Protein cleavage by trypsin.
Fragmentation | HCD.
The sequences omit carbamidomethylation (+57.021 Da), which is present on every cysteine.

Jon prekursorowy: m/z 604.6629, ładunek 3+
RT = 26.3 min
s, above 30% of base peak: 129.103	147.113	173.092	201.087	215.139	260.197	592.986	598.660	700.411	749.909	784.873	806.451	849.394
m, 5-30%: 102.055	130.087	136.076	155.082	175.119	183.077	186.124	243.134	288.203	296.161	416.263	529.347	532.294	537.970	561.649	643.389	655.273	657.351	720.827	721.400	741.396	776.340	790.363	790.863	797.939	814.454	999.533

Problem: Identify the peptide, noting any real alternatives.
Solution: EALGKAKDANNGNLQLR [0.99]

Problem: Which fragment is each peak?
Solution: a1 (102.055) | a2 (173.092) | y1 (175.119) | b2-H2O (183.077) | int(GK) (186.124) | b2 (201.087) | y2 (288.203) | b3-H2O (296.161) | y3 (416.263) | y4 (529.347) | y15+++ (537.970) | y16+++ (561.649) | p-H2O+++ (598.660) | y5 (643.389) | y12++ (657.351) | y6 (700.411) | y13++ (721.400) | y14-NH3++ (741.396) | y14++ (749.909) | y15-NH3++ (797.939) | y15++ (806.451) | y7 (814.454) | y9 (999.533)